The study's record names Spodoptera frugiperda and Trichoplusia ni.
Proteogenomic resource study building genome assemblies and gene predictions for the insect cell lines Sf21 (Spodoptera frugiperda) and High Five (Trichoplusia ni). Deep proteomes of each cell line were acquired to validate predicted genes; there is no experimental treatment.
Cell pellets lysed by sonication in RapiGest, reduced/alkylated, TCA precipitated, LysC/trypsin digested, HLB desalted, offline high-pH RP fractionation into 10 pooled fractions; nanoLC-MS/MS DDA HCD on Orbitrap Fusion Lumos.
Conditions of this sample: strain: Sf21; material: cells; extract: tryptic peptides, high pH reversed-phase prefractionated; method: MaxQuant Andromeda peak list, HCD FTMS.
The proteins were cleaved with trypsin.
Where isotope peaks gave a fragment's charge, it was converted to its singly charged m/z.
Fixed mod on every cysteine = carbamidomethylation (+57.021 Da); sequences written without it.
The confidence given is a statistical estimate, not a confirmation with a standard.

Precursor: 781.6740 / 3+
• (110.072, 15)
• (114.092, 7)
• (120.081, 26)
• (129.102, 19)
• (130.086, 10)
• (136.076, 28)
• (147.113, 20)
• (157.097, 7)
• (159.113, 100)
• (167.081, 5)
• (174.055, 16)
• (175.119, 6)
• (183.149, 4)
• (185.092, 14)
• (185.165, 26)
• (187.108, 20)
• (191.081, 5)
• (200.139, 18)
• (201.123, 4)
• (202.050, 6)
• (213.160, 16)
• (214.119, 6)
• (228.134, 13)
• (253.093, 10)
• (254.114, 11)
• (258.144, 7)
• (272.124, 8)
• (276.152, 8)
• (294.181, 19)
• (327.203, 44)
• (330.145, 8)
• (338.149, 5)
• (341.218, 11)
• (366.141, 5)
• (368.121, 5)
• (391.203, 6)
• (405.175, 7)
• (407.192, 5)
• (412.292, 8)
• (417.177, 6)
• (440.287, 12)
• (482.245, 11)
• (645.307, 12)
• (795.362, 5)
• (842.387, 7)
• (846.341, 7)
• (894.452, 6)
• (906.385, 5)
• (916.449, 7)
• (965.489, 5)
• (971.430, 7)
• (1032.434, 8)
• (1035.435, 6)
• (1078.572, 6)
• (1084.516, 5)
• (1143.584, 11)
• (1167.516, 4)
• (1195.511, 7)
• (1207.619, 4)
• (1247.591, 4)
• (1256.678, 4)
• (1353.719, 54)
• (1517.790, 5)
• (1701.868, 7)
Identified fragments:
  147.113 y1 +K
  294.181 y2 +F
  482.245 y4 +GM
  645.307 y5 +Y
  906.385 y7 +NM[Oxidation]
  1035.435 y8 +E
  187.108 b2 +SV
  405.175 b3 +W[Dioxidation]
  1032.434 b8
  1195.511 b9 +Y
  129.102 y1-H2O
  130.086 y1-NH3
  842.387 y7-CH4SO
  971.430 y8-CH4SO
  1084.516 y9-CH4SO
  159.113 a2
  1167.516 a9
  368.121 DHD internal
  110.072 immonium H
  120.081 immonium F
  136.076 immonium Y
Sequences that fit:
- SVW[Dioxidation]FLDHDYLENM[Oxidation]YGMFK (probable, 90%)
Theoretical neutral mass: 2342.0024 Da
Precursor error: -0.9 ppm
Intensity explained: 44%
Bond coverage: 10 of 17
Stretches of unproven order: S1-V2, F4-D8, N12-M13, G15-M16